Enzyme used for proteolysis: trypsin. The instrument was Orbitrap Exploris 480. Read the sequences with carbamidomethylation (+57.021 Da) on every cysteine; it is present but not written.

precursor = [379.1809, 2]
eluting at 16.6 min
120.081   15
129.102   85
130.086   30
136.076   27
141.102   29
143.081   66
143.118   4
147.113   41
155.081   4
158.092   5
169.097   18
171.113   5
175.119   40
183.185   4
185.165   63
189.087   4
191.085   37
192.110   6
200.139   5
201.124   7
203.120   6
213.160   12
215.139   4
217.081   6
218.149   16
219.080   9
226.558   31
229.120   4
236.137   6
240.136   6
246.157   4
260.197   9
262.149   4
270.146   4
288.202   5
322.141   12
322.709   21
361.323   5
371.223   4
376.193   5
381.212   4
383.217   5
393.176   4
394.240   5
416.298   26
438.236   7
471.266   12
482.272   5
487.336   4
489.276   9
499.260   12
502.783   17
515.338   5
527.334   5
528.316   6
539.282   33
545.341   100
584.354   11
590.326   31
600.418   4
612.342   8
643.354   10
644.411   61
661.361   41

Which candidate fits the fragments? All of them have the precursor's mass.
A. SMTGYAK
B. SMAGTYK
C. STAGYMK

Pick A, SMTGYAK.

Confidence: probable
Identified fragments:
129.102 → y(1)-H2O
130.086 → y(1)-NH3
136.076 → imm. Y
147.113 → y(1)
191.085 → a(2)
200.139 → y(2)-H2O
201.124 → y(2)-NH3
218.149 → y(2)
219.080 → b(2)
270.146 → y(5) 2+
381.212 → y(3)
438.236 → y(4)
539.282 → y(5)